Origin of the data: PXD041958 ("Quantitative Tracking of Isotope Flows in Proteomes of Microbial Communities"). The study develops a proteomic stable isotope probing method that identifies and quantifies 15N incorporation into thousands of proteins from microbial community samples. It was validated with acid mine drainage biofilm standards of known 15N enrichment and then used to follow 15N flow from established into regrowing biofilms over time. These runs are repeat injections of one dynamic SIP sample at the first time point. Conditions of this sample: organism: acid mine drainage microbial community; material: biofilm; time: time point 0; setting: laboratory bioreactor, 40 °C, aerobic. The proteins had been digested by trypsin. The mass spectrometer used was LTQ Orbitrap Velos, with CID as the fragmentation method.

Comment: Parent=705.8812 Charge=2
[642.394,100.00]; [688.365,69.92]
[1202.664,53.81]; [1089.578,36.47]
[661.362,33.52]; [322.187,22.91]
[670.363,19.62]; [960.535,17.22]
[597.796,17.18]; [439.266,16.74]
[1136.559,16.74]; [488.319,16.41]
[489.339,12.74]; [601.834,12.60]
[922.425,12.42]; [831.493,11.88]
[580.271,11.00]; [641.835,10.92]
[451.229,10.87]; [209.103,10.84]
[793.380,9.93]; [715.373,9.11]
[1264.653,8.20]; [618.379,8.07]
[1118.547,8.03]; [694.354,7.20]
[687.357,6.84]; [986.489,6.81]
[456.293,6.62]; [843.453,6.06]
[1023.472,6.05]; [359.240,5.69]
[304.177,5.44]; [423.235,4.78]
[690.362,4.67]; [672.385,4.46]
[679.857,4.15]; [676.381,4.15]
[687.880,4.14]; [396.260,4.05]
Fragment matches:
m/z 489.339: y4
m/z 618.379: y5 +E
m/z 831.493: y7 +NV
m/z 960.535: y8 +E
m/z 1089.578: y9 +E
m/z 1202.664: y10 +L
m/z 601.834: y10++
m/z 670.363: y11++ +H
m/z 209.103: b2 +AH
m/z 322.187: b3 +L
m/z 451.229: b4 +E
m/z 580.271: b5 +E
m/z 793.380: b7 +NV
m/z 922.425: b8 +E
m/z 1023.472: b9 +T
m/z 1136.559: b10 +L
m/z 1264.653: b11 +K
m/z 661.362: y11-H2O++
m/z 304.177: b3-H2O
m/z 1118.547: b10-H2O
m/z 423.235: a4
Top candidate: AHLEENVETLKK (confidence 0.99)
Mods: none
Chemical formula: C61H103N17O21
Measured neutral mass: 1409.748 Da